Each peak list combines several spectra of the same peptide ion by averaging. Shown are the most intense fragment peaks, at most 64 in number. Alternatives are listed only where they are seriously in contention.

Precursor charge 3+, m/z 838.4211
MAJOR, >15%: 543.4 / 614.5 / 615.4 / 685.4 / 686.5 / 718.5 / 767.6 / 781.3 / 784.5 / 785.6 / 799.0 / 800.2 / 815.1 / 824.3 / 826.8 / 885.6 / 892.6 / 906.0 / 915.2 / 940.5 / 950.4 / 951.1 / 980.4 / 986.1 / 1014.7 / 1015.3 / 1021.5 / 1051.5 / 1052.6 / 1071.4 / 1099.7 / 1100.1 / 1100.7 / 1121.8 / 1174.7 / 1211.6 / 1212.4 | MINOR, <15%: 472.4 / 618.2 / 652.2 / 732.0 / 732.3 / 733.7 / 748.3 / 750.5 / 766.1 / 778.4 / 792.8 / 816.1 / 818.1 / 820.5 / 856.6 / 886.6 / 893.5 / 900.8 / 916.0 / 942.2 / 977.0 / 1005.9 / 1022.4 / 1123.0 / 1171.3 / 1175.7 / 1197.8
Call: ATVTLEDHLAC[Carbamidomethyl]KC[Carbamidomethyl]ETVAAARPVT - very high, 99%
PTMs: carbamidomethylation on C11 and carbamidomethylation on C13
Calculated monoisotopic mass: 2512.2414 Da
Matched intensity: 67%
Backbone bonds with an ion: 18 of 22
Source protein: Platelet-derived growth factor subunit B (PDGFB, P01127)
Residues: 168-190
Taxon: Homo sapiens
Residues whose order the peaks leave open: A1-T2, L5-D7, P21-V22
Annotated peaks: 472.4 -> y4 | 543.4 -> y5 | 614.5 -> y6 | 685.4 -> y7 | 686.5 -> y7 iso1 | 732.0 -> y13++ | 750.5 -> b13++ | 767.6 -> y14++ | 784.5 -> y8 | 785.6 -> y8 iso1 | 799.0 -> b22+++ | 815.1 -> b14++ or y22+++ | 824.3 -> y15++ | 856.6 -> b15-H2O++ | 885.6 -> y9 | 886.6 -> y9 iso1 | 892.6 -> y16++ | 906.0 -> b16-H2O++ | 915.2 -> b16++ | 950.4 -> b17++ or y17++ | 986.1 -> b18++ | 1014.7 -> y10 or y18++ | 1021.5 -> b19++ | 1051.5 -> b10 | 1052.6 -> b10 iso1 | 1071.4 -> y19++ | 1099.7 -> b20++ | 1121.8 -> y20++ | 1171.3 -> y21++ | 1174.7 -> y11 | 1175.7 -> y11 iso1 | 1197.8 -> b22++ | 1211.6 -> b11 | 1212.4 -> b11 iso1

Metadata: Sample origin: Homo sapiens. The fragmentation method was CID. Fragment tolerance: 0.5 m/z.